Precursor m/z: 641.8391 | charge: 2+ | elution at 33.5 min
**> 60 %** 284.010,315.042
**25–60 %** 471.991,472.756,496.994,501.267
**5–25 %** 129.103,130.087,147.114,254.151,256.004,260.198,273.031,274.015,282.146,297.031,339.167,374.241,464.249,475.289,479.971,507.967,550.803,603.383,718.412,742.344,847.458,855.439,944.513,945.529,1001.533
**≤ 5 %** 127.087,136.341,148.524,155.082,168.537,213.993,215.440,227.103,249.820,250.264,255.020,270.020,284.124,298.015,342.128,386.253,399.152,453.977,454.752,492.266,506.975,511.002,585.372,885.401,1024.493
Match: [Gln->pyro-Glu]-QAVGPEDKTNLK
ID confidence: 99%
Mods: cyclisation to pyroglutamate on the N-terminus; Precursor error: +5.6 ppm; Intensity explained: 42%; Cleavages seen: 10 of 11; Source protein: Alpha-protein kinase 1 (ALPK1, Q96QP1); Protein's organism: Homo sapiens; Neutral mass: 1281.664 Da; Residues whose order the peaks leave open: Q1-A2
Peak annotations: y9^2 501.27 | y8^2 472.76 | y8 944.51 | y5 603.38 | y9 1001.53 | b3 282.15 | y6 718.41 | y1 147.11 | y4 475.29 | y1-H2O 129.10 | a3 254.15 | y1-NH3 130.09 | y2 260.20 | y8-NH3^2 464.25 | y10^2 550.80 | y3 374.24 | y7 847.46 | b4 339.17 | a2 155.08 | internal GPE 284.12 | internal PED 342.13 | y5-H2O 585.37 | y9-H2O^2 492.27 | internal GPED 399.15

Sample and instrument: Sample source (organism): Homo sapiens. The proteins underwent trypsin digestion. The spectra were recorded with HCD fragmentation.